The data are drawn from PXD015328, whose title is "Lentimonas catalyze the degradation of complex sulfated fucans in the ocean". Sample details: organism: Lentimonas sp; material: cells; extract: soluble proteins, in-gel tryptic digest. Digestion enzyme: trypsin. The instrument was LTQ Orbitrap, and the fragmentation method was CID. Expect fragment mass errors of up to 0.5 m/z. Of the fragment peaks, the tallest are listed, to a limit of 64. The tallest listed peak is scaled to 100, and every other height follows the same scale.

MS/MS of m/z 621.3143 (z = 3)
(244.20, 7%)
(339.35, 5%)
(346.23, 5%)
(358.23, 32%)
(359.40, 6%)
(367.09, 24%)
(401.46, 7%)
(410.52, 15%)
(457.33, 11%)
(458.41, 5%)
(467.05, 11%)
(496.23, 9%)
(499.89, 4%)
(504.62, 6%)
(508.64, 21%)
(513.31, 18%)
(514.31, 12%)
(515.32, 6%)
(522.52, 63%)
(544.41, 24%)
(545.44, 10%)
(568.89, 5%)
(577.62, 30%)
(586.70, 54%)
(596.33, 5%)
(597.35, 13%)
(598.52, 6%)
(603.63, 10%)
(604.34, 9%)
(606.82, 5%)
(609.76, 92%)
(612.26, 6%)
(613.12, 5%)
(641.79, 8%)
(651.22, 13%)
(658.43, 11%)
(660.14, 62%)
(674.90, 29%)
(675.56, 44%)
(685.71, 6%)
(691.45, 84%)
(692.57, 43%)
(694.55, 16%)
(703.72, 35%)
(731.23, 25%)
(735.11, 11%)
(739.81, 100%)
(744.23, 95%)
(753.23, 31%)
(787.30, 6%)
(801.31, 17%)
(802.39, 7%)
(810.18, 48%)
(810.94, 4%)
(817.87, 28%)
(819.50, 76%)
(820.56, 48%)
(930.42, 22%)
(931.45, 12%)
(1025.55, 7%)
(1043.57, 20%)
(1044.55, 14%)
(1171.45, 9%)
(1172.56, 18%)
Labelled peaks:
244.20  y2 +PK
358.23  y3 +N
457.33  y4 +V
544.41  y5 +S
691.45  y6 +F
346.23  y6²⁺
819.50  y7 +Q
410.52  y7²⁺
467.05  y8²⁺ +I
674.90  y13²⁺
739.81  y14²⁺ +E
817.87  y16²⁺ +GV
930.42  b10
1043.57  b11 +I
522.52  b11²⁺
586.70  b12²⁺ +Q
660.14  b13²⁺ +F
703.72  b14²⁺ +S
753.23  b15²⁺ +V
810.18  b16²⁺ +N
496.23  b5-H2O
597.35  b6-H2O
1025.55  b11-H2O
513.31  b11-H2O²⁺
577.62  b12-H2O²⁺
694.55  b14-H2O²⁺
359.40  y3 iso1
458.41  y4 iso1
545.44  y5 iso1
598.52  b6-H2O iso1
692.57  y6 iso1
820.56  y7 iso1
931.45  b10 iso1
1044.55  b11 iso1
Peptide matches:
#1 EVGVETGGSNIQFSVNPK (99%)
PTMs: none; Cleavages seen: 10 of 17; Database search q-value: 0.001; Precursor neutral mass: 1860.921 Da; Order not fixed by the main ion series: E1-V2, G3-V4, T6-N10, P17-K18